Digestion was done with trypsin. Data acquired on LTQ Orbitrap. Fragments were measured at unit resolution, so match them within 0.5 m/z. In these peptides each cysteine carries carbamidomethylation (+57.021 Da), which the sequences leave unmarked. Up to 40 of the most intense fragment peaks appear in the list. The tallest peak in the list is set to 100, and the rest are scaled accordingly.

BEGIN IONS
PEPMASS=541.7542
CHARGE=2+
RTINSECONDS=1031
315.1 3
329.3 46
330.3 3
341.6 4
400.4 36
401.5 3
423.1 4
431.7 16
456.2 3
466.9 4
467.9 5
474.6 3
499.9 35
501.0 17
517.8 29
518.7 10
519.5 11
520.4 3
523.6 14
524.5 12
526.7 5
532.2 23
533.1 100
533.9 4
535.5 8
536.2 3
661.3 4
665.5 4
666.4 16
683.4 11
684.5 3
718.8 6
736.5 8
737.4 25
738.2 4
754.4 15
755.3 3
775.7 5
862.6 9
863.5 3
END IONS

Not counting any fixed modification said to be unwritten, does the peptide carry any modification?
None to report.

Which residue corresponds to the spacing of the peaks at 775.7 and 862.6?
They sit 86.9 apart, and that matches serine (S) (residue mass 87.0).

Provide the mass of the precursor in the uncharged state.
That works out to 1081.494 Da: (m/z − 1.00728) × 2.

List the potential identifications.
GYSGGNFAPGR
How sure: 0.99
Competing matches: none in contention

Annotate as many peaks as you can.
y3	329.3
y4	400.4
y8	775.7
y9	862.6
b6	536.2
b7	683.4
b8	754.4
b7-H2O	665.5
b7-NH3	666.4
b8-H2O	736.5
b8-NH3	737.4
precursor-H2O++	533.1
y4 13C	401.5
b7 13C	684.5
b8-NH3 13C	738.2
b8 13C	755.3
y9 13C	863.5

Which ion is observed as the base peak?
Peak m/z 533.1 -> precursor-H2O++: the whole peptide after loss of water.

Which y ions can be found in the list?
y3, y4, y8 and y9.

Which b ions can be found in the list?
b6, b7 and b8.